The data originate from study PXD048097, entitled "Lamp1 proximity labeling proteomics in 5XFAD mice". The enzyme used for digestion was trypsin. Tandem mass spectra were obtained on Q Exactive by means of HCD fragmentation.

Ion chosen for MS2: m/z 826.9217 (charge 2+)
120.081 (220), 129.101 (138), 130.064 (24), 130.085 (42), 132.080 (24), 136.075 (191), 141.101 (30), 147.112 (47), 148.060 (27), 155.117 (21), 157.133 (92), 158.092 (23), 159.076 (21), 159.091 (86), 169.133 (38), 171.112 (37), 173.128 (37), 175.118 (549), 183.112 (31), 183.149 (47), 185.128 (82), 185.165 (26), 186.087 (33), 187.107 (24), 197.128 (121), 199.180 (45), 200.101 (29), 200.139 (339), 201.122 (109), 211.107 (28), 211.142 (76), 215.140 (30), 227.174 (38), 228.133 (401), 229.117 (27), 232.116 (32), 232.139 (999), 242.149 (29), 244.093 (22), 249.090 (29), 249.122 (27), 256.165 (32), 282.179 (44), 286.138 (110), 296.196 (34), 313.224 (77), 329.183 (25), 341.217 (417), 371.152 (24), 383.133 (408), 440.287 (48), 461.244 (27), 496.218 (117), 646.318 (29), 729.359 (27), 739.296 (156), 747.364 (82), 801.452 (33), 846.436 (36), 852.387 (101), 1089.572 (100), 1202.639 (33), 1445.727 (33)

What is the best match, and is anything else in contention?
- NLLVTM(+15.99)LIDQLC(+47.98)GR (prob. 90%)

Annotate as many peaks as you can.
158.092 -> y_1-NH3+, 173.128 -> internal VT-CO, 175.118 -> y_1+, 183.112 -> internal VT-H2O, 199.180 -> internal LL-CO, 200.139 -> a_2+, 201.122 -> internal VT, 211.107 -> b_2-NH3+, 227.174 -> internal LL, 228.133 -> b_2+, 229.117 -> internal ID, 232.139 -> y_2+, 242.149 -> internal QL, 244.093 -> internal DQ, 249.090 -> internal TM(+15.99), 313.224 -> a_3+, 341.217 -> b_3+, 383.133 -> y_3+, 440.287 -> b_4+, 461.244 -> internal LVTM(+15.99), 496.218 -> y_4+, 739.296 -> y_6+, 801.452 -> b_7+, 852.387 -> y_7+

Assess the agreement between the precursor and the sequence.
By calculation the m/z is 826.9209, which means an error of +0.9 ppm.

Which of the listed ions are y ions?
y1, y2, y3, y4, y6 and y7.

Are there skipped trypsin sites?
No, none.